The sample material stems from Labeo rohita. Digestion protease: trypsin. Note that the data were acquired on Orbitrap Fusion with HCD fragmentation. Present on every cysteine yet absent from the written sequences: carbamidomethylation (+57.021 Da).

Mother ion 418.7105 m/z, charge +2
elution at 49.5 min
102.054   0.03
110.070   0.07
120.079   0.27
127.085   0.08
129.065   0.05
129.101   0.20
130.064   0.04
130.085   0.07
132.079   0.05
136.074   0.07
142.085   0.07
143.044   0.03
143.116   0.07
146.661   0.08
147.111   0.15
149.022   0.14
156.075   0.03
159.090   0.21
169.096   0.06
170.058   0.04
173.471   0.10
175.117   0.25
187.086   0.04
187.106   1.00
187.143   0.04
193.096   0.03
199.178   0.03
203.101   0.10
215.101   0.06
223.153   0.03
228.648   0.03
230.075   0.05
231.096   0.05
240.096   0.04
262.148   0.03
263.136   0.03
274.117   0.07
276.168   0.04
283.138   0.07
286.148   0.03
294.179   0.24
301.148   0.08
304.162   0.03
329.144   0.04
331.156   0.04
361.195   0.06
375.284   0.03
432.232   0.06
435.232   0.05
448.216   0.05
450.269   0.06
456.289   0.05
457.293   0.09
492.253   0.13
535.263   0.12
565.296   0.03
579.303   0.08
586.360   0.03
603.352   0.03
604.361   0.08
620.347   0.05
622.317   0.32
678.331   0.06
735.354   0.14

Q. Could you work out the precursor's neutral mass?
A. 835.406 Da [(m/z − 1.00728) × 2].

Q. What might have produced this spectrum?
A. {"DVGDGVFK": "99%"}

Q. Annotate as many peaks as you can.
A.
y1 +K 147.11
y2 +F 294.18
y4 +GV 450.27
y5 +D 565.30
y6 +G 622.32
y7++ +V 361.20
b2 +DV 215.10
y1-H2O 129.10
y1-NH3 130.09
y2-H2O 276.17
a2 187.11
int. GDG 230.08
int. GVF 304.16
int. VGDG 329.14
imm. F 120.08

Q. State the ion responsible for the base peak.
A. The signal at m/z 187.106 is annotated a2: the first 2 residues (DV), charge 1+, minus CO.

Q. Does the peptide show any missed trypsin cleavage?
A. There are none.